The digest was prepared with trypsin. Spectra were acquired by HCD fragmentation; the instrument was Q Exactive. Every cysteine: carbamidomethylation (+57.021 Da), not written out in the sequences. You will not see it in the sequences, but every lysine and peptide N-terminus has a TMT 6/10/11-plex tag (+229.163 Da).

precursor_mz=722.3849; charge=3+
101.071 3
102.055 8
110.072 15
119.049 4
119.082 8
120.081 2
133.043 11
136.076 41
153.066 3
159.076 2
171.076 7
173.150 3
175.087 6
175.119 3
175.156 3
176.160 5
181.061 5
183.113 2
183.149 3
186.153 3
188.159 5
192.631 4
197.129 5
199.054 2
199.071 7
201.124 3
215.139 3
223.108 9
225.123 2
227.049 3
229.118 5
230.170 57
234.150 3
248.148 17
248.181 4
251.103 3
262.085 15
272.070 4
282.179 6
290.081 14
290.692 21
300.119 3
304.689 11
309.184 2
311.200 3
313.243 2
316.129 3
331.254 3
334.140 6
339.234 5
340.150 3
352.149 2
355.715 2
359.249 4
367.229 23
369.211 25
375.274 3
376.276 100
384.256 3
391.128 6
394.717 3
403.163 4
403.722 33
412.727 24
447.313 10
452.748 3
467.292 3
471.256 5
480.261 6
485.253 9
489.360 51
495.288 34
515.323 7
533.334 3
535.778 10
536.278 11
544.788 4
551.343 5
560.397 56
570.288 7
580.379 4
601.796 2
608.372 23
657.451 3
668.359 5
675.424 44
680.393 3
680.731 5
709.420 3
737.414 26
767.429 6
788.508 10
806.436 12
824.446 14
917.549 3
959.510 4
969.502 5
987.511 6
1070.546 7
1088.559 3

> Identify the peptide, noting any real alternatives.
HQIQ(deam)SYTCEIDALK
Match probability: 0.99

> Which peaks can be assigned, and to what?
y1 376.276, y2 489.360, y3 560.397, y4 675.424, y5 788.508, y6 917.549, b1 367.229, b2 495.288, b2++ 248.148, b3 608.372, b3++ 304.689, b4 737.414, b4++ 369.211, b5 824.446, b5++ 412.727, b6 987.511, b7 1088.559, b7++ 544.788, y1-NH3 359.249, b5-H2O 806.436, b5-H2O++ 403.722, b6-H2O 969.502, b6-H2O++ 485.253, b7-H2O 1070.546, b7-H2O++ 535.778, a1 339.234, a2 467.292, a3 580.379, a4 709.420, a6 959.510, ID-CO internal 201.124, SY-CO internal 223.108, ID internal 229.118, SY internal 251.103, TC internal 262.085, CE-H2O internal 272.070, CE internal 290.081, SYT-H2O internal 334.140, SYT internal 352.149, TCE internal 391.128, CEI internal 403.163, imm. Q 101.071, imm. E 102.055, imm. H 110.072, imm. C(cam) 133.043, imm. Y 136.076, tag ion 230.170, b7-H2O++ M+1 536.278

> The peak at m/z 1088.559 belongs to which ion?
That's b7 at m/z 1088.559, in other words the first 7 residues (HQIQSYT), charge 1+.

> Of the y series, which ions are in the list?
y1, y2, y3, y4, y5 and y6.

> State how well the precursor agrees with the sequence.
Calculated m/z: 722.3819; error: +4.1 ppm.

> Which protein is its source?
Desmin (Des, P31001), residues 325 to 338.